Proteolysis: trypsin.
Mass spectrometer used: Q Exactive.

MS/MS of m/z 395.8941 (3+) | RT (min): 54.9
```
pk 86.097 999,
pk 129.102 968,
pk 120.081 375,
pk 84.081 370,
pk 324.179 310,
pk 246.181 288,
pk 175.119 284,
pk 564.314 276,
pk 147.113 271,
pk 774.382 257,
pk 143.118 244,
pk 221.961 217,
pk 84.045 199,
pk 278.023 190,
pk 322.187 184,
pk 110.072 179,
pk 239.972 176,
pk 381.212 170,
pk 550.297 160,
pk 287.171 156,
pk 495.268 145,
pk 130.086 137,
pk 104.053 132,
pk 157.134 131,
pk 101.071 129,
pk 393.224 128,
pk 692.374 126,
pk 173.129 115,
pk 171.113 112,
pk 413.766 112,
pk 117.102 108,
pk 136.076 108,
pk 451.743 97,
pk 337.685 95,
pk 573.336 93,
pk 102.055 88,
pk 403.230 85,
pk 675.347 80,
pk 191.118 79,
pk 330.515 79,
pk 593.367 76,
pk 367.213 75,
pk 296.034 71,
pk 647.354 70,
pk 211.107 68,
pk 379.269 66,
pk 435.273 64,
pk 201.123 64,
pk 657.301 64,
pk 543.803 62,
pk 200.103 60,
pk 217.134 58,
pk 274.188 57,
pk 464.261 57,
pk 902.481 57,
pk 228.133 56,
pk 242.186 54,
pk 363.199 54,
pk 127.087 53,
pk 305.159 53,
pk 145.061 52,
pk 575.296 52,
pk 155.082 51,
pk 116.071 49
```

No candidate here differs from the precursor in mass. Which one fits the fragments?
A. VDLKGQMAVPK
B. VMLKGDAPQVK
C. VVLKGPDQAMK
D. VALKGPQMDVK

Selected: D, VALKGPQMDVK. The b and y ion matches total 2 for A, 3 for B, 2 for C and 7 for D.

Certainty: high
Marked peaks: 147.113 [y(1)], 246.181 [y(2)], 774.382 [y(7)], 902.481 [y(8)], 451.743 [y(8)++], 543.803 [y(10)++], 171.113 [b(2)], 129.102 [y(1)-H2O], 130.086 [y(1)-NH3], 143.118 [a(2)], 84.045 [Imm-Q-NH3], 84.081 [Imm-K-NH3], 86.097 [Imm-L/I], 101.071 [Imm-Q], 104.053 [Imm-M]